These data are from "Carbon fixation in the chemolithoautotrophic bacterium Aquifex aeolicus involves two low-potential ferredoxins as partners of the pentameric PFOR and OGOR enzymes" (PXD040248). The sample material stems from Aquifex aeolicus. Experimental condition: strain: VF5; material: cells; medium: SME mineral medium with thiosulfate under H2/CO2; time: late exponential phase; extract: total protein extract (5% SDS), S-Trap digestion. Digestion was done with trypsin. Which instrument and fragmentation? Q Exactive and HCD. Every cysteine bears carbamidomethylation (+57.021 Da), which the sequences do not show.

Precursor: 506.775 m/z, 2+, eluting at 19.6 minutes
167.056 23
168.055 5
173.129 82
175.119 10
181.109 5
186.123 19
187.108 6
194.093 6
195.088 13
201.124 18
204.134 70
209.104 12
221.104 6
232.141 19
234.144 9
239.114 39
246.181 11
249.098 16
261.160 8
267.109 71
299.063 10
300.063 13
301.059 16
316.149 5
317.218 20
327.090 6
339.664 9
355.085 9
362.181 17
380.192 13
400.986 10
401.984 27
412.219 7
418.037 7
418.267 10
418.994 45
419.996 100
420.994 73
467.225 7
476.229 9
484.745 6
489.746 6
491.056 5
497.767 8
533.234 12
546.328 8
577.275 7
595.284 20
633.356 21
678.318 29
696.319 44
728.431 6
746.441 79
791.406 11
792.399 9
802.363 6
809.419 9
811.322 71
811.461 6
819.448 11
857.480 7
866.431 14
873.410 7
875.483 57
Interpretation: HELSQTLGK
Estimated confidence: 0.99
Matched intensity: 45% | Protein match: Uncharacterized protein (aq_126, O66526) | Organism: Aquifex aeolicus | Precursor neutral mass: 1011.535 Da
Peak identities: 746.441: y7; 267.109: b2; 204.134: y2; 875.483: y8; 239.114: a2; 678.318: b6-18; 633.356: y6; 595.284: b5; 317.218: y3; 186.123: y2-18; 201.124: y4-17(2+); 362.181: b3-18; 249.098: b2-18; 866.431: b8; 380.192: b3; 791.406: b7-18; 418.267: y4; 809.419: b7; 339.664: b6-18(2+); 497.767: prec-18(2+); 546.328: y5; 577.275: b5-18; 467.225: b4; 857.480: y8-18; 187.108: y2-17; 728.431: y7-18